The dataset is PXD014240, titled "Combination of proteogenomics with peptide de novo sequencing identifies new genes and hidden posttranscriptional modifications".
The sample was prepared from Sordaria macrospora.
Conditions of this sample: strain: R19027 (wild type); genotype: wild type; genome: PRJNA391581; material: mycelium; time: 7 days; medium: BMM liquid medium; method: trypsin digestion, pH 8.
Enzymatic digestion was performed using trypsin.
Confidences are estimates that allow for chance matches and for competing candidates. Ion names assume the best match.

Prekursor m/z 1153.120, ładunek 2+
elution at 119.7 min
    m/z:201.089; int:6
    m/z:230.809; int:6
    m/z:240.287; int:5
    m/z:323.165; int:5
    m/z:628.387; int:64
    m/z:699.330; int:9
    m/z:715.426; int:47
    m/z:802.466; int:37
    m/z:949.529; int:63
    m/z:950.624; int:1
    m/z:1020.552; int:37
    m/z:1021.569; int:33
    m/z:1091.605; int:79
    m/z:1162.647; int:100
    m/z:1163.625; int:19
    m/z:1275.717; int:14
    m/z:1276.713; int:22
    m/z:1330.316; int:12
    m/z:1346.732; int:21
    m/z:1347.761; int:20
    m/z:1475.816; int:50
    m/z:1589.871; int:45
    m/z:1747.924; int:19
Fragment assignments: 715.426 y7 | 802.466 y8 +S | 949.529 y9 +F | 1091.605 y11 +AA | 1162.647 y12 +A | 1275.717 y13 +I | 1475.816 y15 +EA | 699.330 b8-H2O | 1276.713 y13 isotope
Proposed sequence: GTAESLSAIEAIAAAFSSPSALLK
Estimated confidence: probable
Chemical formula: C102H169N25O35; Calculated monoisotopic mass: 2304.2213 Da; Bond coverage: 7 of 23; From protein: Deoxyhypusine hydroxylase (LIA1, A0A8S9A426); Location: 38-61; Taxon: Sordaria macrospora; Neutral mass: 2304.225 Da; Stretches of unproven order: G1-I9, E10-A11, S18-K24